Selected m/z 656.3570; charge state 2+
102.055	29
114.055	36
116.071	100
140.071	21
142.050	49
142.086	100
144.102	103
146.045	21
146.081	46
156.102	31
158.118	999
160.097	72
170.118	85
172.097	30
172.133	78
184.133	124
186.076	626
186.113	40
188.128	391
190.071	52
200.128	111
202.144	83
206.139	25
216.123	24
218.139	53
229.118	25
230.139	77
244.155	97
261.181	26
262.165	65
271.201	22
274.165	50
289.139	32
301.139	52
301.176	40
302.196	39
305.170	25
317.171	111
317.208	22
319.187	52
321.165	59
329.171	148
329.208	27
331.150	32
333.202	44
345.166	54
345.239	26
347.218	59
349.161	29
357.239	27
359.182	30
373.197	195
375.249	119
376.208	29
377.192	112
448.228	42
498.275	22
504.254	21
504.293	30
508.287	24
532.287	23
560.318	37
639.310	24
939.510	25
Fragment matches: nothing assigned
Leading candidate: unknown
Measured neutral mass: 1310.699 Da

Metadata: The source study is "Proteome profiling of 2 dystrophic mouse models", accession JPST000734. Sample from Mus musculus. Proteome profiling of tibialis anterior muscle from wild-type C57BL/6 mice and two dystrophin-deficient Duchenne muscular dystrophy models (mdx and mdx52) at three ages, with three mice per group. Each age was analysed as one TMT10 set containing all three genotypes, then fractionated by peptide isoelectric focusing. Cleavage enzyme: trypsin. Peptides were fragmented with HCD and the spectra were recorded on Q Exactive.